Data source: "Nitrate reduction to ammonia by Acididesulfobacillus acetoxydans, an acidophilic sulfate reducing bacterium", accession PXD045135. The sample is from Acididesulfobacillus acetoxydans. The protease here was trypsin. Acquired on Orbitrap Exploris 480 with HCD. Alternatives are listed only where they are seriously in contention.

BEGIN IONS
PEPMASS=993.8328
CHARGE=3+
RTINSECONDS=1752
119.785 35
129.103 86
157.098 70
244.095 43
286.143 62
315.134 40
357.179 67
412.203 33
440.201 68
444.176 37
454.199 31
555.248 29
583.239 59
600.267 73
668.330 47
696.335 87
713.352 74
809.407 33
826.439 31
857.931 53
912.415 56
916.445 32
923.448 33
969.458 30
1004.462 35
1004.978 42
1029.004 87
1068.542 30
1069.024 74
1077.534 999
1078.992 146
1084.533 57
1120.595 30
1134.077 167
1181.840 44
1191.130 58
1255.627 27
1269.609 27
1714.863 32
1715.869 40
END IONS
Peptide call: GVEANEILPPNMPGYKANPAGYSYDLAK (90%)
Modified residues: none | Chemical formula: C134H203N33O42S | Calculated monoisotopic mass: 2978.4484 Da | Mass error: +9.4 ppm | Backbone bonds with an ion: 13 of 27 | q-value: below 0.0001 | Protein: Periplasmic oligopeptide-binding protein (DEACI_1014, A0A8S0WWL1) | Protein positions: 359-386 | Precursor neutral mass: 2978.477 Da | Residues whose order the peaks leave open: G1-V2, N5-E6, P10-N11, G14-K16, A17-N18, P19-A20, G21-K28
Interpreted peaks:
- a2, 129.103
- b2, 157.098
- internal NE, 244.095
- b3, 286.143
- internal EAN, 315.134
- b4, 357.179
- internal PPNM, 440.201
- internal EANE, 444.176
- b5-NH3, 454.199
- b6-NH3, 583.239
- b6, 600.267
- b7-NH3, 696.335
- b7, 713.352
- y15^2, 809.407
- b8, 826.439
- y16^2, 857.931
- y8, 916.445
- y17^2, 923.448
- y9-H2O, 969.458
- y19^2, 1029.004
- y20-H2O^2, 1068.542
- y20-NH3^2, 1069.024
- y20^2, 1077.534
- y10, 1084.533
- y21^2, 1134.077
- y12, 1269.609
- y16, 1714.863
- y16 iso1, 1715.869